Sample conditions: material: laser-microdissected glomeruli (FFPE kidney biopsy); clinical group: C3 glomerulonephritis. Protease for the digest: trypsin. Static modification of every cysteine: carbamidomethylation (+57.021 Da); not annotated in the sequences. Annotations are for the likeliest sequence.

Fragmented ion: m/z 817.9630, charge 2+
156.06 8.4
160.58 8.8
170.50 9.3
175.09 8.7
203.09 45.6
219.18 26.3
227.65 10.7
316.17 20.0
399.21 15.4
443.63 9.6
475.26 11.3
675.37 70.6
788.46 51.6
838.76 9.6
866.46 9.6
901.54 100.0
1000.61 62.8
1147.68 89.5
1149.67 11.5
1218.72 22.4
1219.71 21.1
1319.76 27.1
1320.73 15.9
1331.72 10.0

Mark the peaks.
475.26 is y4 | 675.37 is y6 +SL | 788.46 is y7 +I | 901.54 is y8 +L | 1000.61 is y9 +V | 1147.68 is y10 +F | 1218.72 is y11 +A | 1319.76 is y12 +T | 203.09 is b2 +MA | 316.17 is b3 +L | 399.21 is b4-H2O | 175.09 is a2

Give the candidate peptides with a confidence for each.
MALTAFVLISLQEAK
Confidence: secure

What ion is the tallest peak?
The ion observed at m/z 901.54 is y8. It represents the last 8 residues (LISLQEAK), charge 1+.

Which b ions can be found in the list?
b2 and b3.

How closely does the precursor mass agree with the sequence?
The computed m/z is 817.9629; the error is therefore +0.1 ppm.

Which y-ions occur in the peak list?
y4, y6, y7, y8, y9, y10, y11 and y12.